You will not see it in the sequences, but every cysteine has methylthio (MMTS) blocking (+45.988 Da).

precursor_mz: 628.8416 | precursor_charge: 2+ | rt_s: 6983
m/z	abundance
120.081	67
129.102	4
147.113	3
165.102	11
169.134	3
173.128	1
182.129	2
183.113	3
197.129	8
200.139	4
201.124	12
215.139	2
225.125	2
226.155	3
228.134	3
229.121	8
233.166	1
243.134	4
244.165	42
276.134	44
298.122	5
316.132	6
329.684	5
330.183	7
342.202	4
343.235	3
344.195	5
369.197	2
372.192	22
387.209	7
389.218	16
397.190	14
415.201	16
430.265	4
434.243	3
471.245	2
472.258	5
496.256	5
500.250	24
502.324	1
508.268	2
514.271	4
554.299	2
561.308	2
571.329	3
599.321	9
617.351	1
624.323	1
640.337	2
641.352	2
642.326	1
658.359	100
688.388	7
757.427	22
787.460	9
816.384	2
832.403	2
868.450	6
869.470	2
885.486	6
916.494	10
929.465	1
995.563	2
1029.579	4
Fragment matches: 658.359 (y6), 120.081 (imm F), 276.134 (int FQ), 244.165 (y2), 500.250 (b4), 757.427 (y7), 372.192 (b3), 389.218 (int LFQ), 415.201 (int VPMS), 599.321 (b5), 197.129 (a2), 885.486 (y8), 316.132 (int PMS), 329.684 (y6^2), 472.258 (a4), 298.122 (int PMS-H2O), 344.195 (a3), 200.139 (int QV-CO), 430.265 (y4), 129.102 (y1-H2O), 226.155 (y2-H2O), 147.113 (y1), 228.134 (int QV), 343.235 (y3), 434.243 (y8-H2O^2), 508.268 (y9-NH3^2), 561.308 (y5), 225.125 (b2)
Best match: [Gln->pyro-Glu]-QLFQVPMSVPK 99%
Precursor mass error: +4.1 ppm
Matched intensity: 74%
Bonds covered: 9 of 10
Protein: Glutathione S-transferase kappa 1 (Gstk1, P24473)
Protein positions: 75-85
Residues whose order the peaks leave open: Q1-L2

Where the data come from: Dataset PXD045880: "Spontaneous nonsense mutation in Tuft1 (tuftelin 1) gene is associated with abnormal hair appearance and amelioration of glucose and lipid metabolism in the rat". Sample source (organism): Rattus norvegicus. Experimental condition: strain: BXH6 recombinant inbred; material: liver; genotype: wild type. The peptides come from proteins digested with trypsin. MS instrument: Orbitrap Exploris 480 | fragmentation: HCD.